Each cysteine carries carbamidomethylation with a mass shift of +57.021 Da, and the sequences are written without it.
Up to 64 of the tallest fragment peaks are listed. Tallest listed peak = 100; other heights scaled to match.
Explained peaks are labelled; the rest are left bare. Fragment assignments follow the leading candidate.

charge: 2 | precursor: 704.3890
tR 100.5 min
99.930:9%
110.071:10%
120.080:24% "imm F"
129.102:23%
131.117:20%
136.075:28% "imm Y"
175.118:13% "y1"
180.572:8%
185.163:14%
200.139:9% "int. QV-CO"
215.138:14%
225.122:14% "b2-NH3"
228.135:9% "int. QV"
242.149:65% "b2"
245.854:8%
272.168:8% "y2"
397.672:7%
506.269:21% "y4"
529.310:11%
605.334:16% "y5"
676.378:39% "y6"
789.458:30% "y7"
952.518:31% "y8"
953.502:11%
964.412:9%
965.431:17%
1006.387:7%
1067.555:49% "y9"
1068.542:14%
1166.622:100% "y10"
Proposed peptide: IQVDYLAVSFPR (prob. 99%)
Theoretical neutral mass: 1406.7558 Da
Matched intensity: 72%
Bond coverage: 9 of 11
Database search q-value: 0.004
Specificity: one end was not made by the enzyme
Residues whose order the peaks leave open: I1-Q2, S9-F10

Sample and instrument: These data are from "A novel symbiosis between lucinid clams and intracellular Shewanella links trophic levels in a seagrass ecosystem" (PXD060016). Sample details: organism: Loripes orbiculatus with symbionts (Candidatus Thiodiazotropha taylori, Shewanella sp.); material: gill tissue; setting: intertidal seagrass sediment. The proteins were cleaved with trypsin. Peptides were fragmented with HCD and the spectra were recorded on Q Exactive HF.